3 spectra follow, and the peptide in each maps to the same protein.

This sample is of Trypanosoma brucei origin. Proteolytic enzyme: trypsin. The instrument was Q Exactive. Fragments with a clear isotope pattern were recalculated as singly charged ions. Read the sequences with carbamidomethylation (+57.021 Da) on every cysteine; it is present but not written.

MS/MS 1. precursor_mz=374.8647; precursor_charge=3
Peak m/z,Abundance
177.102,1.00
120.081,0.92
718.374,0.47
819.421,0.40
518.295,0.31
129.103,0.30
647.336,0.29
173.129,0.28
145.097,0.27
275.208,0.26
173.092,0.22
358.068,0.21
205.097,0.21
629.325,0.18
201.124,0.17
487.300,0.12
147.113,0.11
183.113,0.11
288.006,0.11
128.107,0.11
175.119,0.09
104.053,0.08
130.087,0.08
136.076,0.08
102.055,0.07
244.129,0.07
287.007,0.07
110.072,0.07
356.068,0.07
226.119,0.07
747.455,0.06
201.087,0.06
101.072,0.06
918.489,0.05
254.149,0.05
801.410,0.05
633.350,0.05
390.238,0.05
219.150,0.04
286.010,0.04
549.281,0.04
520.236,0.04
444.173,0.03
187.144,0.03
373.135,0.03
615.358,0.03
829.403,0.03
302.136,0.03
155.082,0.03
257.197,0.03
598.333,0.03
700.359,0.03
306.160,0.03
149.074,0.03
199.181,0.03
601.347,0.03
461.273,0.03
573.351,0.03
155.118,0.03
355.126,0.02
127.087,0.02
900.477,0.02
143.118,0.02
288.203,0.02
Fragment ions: y1 +K at 147.113, y2 +K at 275.208, y3 +D at 390.238, y4 +A at 461.273, y5 +G at 518.295, y6 +E at 647.336, y7 +A at 718.374, y8 +T at 819.421, y9 +V at 918.489, b2 +GF at 205.097, y1-H2O at 129.103, y1-NH3 at 130.087, y2-H2O at 257.197, y6-H2O at 629.325, y7-H2O at 700.359, y8-H2O at 801.410, y9-H2O at 900.477, a2 at 177.102, int. TA-CO at 145.097, int. TA-H2O at 155.082, int. TA at 173.092, int. VT-CO at 173.129, int. VT-H2O at 183.113, int. AE at 201.087, int. VT at 201.124, int. DK at 244.129, int. TAE at 302.136, int. EGAD at 373.135, immonium E at 102.055, immonium F at 120.081
Sequence: GFVTAEGADKK
How sure: very strong

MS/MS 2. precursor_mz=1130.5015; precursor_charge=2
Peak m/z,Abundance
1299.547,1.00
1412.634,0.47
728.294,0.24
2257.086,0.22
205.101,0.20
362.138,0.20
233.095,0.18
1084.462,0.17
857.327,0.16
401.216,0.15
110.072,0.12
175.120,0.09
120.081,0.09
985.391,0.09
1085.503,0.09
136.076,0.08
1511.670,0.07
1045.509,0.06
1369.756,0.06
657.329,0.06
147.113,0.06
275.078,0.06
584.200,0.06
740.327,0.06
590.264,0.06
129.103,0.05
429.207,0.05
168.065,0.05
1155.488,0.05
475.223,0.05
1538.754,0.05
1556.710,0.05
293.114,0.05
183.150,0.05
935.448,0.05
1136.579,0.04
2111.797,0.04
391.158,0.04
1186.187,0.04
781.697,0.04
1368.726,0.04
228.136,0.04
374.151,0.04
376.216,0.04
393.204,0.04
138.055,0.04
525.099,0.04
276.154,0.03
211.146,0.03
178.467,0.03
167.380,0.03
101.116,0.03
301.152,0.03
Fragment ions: y1 +K at 147.113, y2 +E at 276.154, y5 +CYE at 728.294, y6 +E at 857.327, y7 +Q at 985.391, y8 +V at 1084.462, y9 +A at 1155.488, y11 +GS at 1299.547, y12 +I at 1412.634, b2 +TM at 233.095, b3 +E at 362.138, b4 +L at 475.223, y1-H2O at 129.103, a2 at 205.101, int. LN at 228.136, int. NC at 275.078, int. YE at 293.114, int. NCV at 374.151, immonium Y at 136.076
Sequence: TMELNCVIGSAVQECYEEK
How sure: very strong

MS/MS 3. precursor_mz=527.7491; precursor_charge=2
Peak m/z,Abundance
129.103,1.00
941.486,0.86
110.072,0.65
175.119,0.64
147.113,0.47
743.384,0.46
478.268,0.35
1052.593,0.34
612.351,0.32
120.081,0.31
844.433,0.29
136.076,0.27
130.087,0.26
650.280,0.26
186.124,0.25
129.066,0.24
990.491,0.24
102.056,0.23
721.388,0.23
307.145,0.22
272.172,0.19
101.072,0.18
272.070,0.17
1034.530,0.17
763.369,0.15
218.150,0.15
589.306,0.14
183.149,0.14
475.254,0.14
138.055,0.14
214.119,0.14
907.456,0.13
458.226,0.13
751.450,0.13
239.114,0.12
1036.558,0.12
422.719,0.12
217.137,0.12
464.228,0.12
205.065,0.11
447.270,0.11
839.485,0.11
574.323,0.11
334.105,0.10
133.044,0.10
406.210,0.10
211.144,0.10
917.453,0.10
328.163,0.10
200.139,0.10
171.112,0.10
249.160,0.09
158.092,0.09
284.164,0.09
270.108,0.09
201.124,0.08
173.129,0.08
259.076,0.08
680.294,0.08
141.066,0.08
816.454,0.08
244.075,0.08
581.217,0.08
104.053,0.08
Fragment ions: y1 +K at 147.113, y2 +A at 218.150, y4 +QE at 475.254, y5 +V at 574.323, y6 +F at 721.388, y8 +GE at 907.456, b2 +M(+15.99)G at 205.065, b3 +E at 334.105, y1-H2O at 129.103, y1-NH3 at 130.087, y2-H2O at 200.139, y2-NH3 at 201.124, y4-NH3 at 458.226, b2-CH4SO at 141.066, b3-CH4SO at 270.108, immonium Q at 101.072, immonium E at 102.056, immonium M at 104.053, immonium F at 120.081
Sequence: M(+15.99)GEFVQEAK
How sure: very strong

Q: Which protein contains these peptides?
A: Argonaute-like protein (Tb10.406.0020, Q389P5).

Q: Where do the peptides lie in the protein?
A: TMELNCVIGSAVQECYEEK (220-238), MGEFVQEAK (721-729), GFVTAEGADKK (804-814).

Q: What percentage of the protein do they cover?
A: Out of 903 residues, 39; that is 4%.